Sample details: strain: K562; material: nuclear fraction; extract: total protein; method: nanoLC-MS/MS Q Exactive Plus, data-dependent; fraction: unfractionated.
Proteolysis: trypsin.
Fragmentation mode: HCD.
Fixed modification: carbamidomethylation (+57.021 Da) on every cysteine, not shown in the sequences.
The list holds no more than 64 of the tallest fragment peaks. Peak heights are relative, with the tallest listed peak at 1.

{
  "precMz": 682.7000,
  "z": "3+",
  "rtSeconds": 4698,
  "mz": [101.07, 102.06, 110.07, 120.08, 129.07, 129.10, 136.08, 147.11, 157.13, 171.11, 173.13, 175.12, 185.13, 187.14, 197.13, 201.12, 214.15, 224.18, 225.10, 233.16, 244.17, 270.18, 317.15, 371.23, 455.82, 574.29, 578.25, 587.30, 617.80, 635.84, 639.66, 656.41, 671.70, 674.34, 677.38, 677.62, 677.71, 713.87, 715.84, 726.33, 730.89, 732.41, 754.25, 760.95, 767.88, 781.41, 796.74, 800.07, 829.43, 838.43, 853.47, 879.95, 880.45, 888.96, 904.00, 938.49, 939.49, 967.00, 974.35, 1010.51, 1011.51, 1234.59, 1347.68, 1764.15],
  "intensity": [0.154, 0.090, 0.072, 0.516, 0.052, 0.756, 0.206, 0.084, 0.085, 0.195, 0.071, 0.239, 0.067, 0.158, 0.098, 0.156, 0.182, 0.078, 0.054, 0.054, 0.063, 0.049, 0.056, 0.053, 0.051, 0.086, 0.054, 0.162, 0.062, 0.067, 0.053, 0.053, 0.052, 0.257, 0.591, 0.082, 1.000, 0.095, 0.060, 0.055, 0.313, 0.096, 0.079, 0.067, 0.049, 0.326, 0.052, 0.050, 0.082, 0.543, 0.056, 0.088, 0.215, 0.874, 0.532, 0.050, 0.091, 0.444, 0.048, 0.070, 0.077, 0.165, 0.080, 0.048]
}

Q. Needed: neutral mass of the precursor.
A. 2045.078 Da [(m/z − 1.00728) × 3].

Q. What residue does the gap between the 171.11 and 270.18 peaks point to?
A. The residue mass of valine (V) is 99.07, which matches the gap of 99.07.

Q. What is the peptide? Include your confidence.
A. LGVTNTIISHYDGRQFPK - almost certain

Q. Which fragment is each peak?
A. 101.07 -> Imm-Q | 110.07 -> Imm-H | 120.08 -> Imm-F | 129.10 -> y1-H2O | 136.08 -> Imm-Y | 147.11 -> y1 | 171.11 -> b2 | 173.13 -> internal-VT-CO | 201.12 -> internal-VT | 225.10 -> internal-SH | 244.17 -> y2 | 270.18 -> b3 | 317.15 -> internal-TNT | 371.23 -> b4 | 574.29 -> y9^2 | 617.80 -> y10^2 | 674.34 -> y11^2 | 730.89 -> y12^2 | 732.41 -> y6 | 781.41 -> y13^2 | 829.43 -> y7-H2O | 838.43 -> y14^2 | 879.95 -> y15-H2O^2 | 880.45 -> y15-NH3^2 | 888.96 -> y15^2 | 938.49 -> y16^2 | 967.00 -> y17^2 | 1010.51 -> y8 | 1011.51 -> y8 iso1 | 1234.59 -> y10 | 1347.68 -> y11

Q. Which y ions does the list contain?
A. y1, y2, y6, y8, y9, y10, y11, y12, y13, y14, y15, y16 and y17.